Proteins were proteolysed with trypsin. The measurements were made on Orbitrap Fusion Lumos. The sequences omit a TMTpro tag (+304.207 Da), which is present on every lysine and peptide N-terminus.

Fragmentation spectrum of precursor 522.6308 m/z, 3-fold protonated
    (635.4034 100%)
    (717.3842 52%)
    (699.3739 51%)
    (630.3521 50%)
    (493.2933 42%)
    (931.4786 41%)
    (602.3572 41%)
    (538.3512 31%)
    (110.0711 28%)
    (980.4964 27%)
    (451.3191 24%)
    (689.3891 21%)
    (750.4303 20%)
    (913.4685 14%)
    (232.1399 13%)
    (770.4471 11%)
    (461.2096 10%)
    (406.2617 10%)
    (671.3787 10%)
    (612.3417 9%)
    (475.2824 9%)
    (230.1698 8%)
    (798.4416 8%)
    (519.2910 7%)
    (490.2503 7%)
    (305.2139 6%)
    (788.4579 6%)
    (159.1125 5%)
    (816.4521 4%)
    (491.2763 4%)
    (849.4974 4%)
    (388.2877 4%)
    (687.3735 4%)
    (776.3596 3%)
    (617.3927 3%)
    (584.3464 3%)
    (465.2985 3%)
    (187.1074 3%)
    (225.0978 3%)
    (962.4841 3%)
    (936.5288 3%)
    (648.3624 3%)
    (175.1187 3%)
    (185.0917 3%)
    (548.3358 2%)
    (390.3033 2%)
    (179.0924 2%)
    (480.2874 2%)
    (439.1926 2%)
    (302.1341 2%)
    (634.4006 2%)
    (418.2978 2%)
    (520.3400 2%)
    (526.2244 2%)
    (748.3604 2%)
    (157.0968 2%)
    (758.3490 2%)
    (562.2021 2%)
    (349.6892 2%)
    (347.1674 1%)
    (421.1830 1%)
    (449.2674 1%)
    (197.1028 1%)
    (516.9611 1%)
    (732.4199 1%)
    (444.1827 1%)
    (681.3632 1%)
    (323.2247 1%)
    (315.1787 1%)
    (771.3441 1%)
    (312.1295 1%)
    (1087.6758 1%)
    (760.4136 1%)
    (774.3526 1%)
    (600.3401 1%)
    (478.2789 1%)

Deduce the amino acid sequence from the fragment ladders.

The precursor appears at m/z 522.6308 with charge 3+; its neutral mass is 1564.871 Da.

Stepping through the y ions from the C-terminus, beginning from water plus a proton (19.018):
y1 451.3191: +432.3013 = K(+304.21)
y2 538.3512: +87.0321 = S
y3 635.4034: +97.0522 = P
y4 750.4303: +115.0269 = D
y5 849.4974: +99.0671 = V
y6 936.5288: +87.0314 = S
Mass difference, last y ion to MH+: 629.35 = a gap, left open

b series, read from the N-terminus, starting from a proton (1.007):
b1 406.2617: +405.2544 = T with the terminal +304.21
b2 493.2933: +87.0316 = S
b3 630.3521: +137.0588 = H
b4 717.3842: +87.0321 = S
b5 816.4521: +99.0679 = V
b6 931.4786: +115.0265 = D
Delta mass, final b ion to full peptide (MH+ minus water): 616.39 = a gap, left open

matched_peptide = TSHSVDPSK; calculated_mass = 1564.871 Da.

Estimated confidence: 99%
Fragment annotation: H immonium = 110.0711 | internal-PS-CO = 157.0968 | internal-SV-CO = 159.1125 | internal-PS = 185.0917 | internal-SV = 187.1074 | internal-SH-CO = 197.1028 | internal-SH = 225.0978 | internal-SVD = 302.1341 | intact tag = 305.2139 | internal-SHS = 312.1295 | b1 = 406.2617 | internal-HSVD = 439.1926 | y1 = 451.3191 | a2 = 465.2985 | b2-H2O = 475.2824 | b2 = 493.2933 | y2-H2O = 520.3400 | y2 = 538.3512 | a3 = 602.3572 | b3-H2O = 612.3417 | y3-H2O = 617.3927 | b3 = 630.3521 | y3 = 635.4034 | a4 = 689.3891 | b4-H2O = 699.3739 | b4 = 717.3842 | y4-H2O = 732.4199 | y4 = 750.4303 | a5 = 788.4579 | b5-H2O = 798.4416 | b5 = 816.4521 | y5 = 849.4974 | b6-H2O = 913.4685 | b6 = 931.4786 | y6 = 936.5288